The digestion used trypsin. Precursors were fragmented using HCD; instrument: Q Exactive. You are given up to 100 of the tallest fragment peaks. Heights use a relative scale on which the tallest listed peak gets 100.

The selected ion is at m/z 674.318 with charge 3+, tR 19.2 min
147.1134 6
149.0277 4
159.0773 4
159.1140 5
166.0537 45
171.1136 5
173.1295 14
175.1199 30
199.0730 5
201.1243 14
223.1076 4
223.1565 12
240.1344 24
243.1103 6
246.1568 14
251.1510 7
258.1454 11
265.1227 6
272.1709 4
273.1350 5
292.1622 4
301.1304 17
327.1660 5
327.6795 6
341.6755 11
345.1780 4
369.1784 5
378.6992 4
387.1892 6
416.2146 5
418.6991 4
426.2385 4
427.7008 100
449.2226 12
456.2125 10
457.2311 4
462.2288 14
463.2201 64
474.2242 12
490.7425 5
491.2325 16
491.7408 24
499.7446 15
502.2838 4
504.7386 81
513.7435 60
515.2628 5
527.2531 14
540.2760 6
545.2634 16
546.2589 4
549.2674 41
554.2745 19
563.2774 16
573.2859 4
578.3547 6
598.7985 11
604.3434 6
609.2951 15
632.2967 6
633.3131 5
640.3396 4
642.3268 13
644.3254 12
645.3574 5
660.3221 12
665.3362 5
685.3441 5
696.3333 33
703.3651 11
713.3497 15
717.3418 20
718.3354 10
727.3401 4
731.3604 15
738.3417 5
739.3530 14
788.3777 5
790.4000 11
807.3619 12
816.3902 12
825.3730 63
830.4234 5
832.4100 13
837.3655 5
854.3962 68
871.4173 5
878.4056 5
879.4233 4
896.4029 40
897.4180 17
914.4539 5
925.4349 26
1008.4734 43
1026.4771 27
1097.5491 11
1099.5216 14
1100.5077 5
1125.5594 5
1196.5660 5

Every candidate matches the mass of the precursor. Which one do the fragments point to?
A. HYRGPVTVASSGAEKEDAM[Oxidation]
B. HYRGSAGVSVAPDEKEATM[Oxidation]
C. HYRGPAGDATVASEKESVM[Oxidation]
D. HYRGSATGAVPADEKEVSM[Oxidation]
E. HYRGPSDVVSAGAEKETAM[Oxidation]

The answer is C. Per candidate, the matched b and y ions number 4 for A, 3 for B, 18 for C, 8 for D and 3 for E.

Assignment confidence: high
Assignments:
mz,ion
166.0537,y1
265.1227,y2
609.2951,y5
738.3417,y6
825.3730,y7
896.4029,y8
301.1304,b2
457.2311,b3
341.6755,b6++
854.3962,b8
427.7008,b8++
925.4349,b9
463.2201,b9++
1026.4771,b10
513.7435,b10++
1125.5594,b11
563.2774,b11++
598.7985,b12++
201.1243,y2-CH4SO
807.3619,y7-H2O
832.4100,y8-CH4SO
878.4056,y8-H2O
837.3655,b8-NH3
418.6991,b8-H2O++
1008.4734,b10-H2O
504.7386,b10-H2O++
554.2745,b11-H2O++
633.3131,b13-H2O++
273.1350,a2
1097.5491,a11
159.0773,int. AS
171.1136,int. VA
240.1344,int. EK-H2O
258.1454,int. EK
327.1660,int. SEK-H2O
345.1780,int. SEK
369.1784,int. EKE-H2O
387.1892,int. EKE
416.2146,int. ASEK
474.2242,int. SEKE